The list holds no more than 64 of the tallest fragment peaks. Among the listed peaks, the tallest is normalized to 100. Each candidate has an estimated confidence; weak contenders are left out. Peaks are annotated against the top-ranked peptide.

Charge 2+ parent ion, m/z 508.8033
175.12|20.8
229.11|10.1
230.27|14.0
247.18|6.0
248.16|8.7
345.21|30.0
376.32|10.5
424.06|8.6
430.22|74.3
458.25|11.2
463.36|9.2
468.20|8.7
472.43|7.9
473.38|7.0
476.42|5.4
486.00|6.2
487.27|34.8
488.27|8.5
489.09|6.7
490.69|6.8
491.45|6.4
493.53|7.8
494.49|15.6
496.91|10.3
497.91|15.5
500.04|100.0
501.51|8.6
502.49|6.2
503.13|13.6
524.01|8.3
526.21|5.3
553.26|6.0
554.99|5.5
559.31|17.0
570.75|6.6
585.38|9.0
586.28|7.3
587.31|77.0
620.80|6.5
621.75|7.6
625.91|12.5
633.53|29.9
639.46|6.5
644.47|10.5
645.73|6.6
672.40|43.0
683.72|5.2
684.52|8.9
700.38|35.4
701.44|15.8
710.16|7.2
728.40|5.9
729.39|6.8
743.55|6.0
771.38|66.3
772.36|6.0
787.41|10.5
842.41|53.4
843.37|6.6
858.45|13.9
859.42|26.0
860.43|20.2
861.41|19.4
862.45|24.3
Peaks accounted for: 175.12: y(1) | 229.11: y(2)-17 | 345.21: b(1) | 430.22: y(4) | 458.25: b(2) | 500.04: parent-18^2 | 559.31: y(5) or a(3) | 587.31: b(3) | 672.40: y(6) | 700.38: b(4) | 701.44: b(4) isotope | 771.38: b(5) | 772.36: b(5) isotope | 842.41: b(6) | 843.37: b(6) isotope
Peptide matches: {"[+229.1629]-DLELAAR": "99%"}
Theoretical neutral mass: 1015.5865 Da
Intensity explained: 52%
Cleavages seen: 6 of 6
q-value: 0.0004
Neutral mass: 1015.592 Da

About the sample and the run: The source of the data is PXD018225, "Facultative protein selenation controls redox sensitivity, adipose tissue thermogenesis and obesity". This sample is of Mus musculus origin. Peptides were produced with trypsin as the protease. Setup: LTQ Orbitrap Velos, CID. Expect fragment mass errors of up to 0.5 m/z.